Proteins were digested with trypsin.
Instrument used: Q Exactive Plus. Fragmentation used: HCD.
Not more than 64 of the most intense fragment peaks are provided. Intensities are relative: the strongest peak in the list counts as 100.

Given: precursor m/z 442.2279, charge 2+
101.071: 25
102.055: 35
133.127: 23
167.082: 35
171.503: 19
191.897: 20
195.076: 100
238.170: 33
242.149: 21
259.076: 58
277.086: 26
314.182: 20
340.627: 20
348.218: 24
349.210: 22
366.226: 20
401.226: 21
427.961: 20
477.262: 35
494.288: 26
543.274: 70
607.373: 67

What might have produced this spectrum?
EM[Oxidation]LQQSK[Label:2H(4)] 99%

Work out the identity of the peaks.
238.170 -> y2, 366.226 -> y3, 494.288 -> y4, 607.373 -> y5, 277.086 -> b2, 133.127 -> y1-H2O, 348.218 -> y3-H2O, 477.262 -> y4-NH3, 259.076 -> b2-H2O, 102.055 -> a1, 242.149 -> int(LQ), 101.071 -> immonium Q

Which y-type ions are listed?
y2, y3, y4 and y5.

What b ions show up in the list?
b2.

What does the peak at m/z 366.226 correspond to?
The ion at m/z 366.226 is y3, corresponding to the last 3 residues (QSK), charge 1+.